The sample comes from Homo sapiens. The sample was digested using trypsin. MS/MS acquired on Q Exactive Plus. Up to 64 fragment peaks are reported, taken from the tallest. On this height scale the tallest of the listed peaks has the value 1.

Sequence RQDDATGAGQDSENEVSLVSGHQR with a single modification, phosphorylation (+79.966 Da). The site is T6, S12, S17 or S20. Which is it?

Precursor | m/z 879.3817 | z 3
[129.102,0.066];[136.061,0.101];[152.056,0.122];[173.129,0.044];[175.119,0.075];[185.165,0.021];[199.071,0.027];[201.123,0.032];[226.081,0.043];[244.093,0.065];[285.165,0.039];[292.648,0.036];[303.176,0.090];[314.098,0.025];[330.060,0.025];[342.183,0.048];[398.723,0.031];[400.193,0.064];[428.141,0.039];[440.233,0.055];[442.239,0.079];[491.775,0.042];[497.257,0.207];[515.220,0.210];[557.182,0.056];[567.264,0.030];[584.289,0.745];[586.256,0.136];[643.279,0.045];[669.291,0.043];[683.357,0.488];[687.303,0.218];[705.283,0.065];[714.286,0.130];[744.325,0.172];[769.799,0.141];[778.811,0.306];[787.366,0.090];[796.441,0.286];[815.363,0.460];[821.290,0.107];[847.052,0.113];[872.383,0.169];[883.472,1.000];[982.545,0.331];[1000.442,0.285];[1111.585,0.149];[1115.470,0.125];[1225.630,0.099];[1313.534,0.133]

Agreement with y_8 at 883.472, y_9 at 982.545 and y_10 at 1111.585 is found for S12 but not for S17. The observation of b_6 at 687.303, b_8 at 815.363 and b_10 at 1000.442 is consistent with S12 and inconsistent with T6. For y_5 at 584.289, y_6 at 683.357 and y_8 at 883.472, S12 gives a match and placement on S20 gives none. S12 carries the modification: RQDDATGAGQDS[Phospho]ENEVSLVSGHQR.

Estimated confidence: 0.99
Annotation:
- 173.129: int(SL-CO)
- 175.119: y_1
- 201.123: int(SL)
- 244.093: int(QD)
- 285.165: b_2
- 292.648: y_5++
- 303.176: y_2
- 342.183: y_6++
- 398.723: y_7++
- 400.193: b_3
- 440.233: y_3
- 442.239: y_8++
- 491.775: y_9++
- 497.257: y_4
- 515.220: b_4
- 567.264: y_5-NH3
- 584.289: y_5
- 586.256: b_5
- 669.291: b_6-H2O
- 683.357: y_6
- 687.303: b_6
- 714.286: b_14-H3PO4++
- 744.325: b_7
- 778.811: b_15-H3PO4++
- 787.366: a_8
- 796.441: y_7
- 815.363: b_8
- 872.383: b_9
- 883.472: y_8
- 982.545: y_9
- 1000.442: b_10
- 1111.585: y_10
- 1115.470: b_11
- 1225.630: y_11
- 1313.534: b_13-H3PO4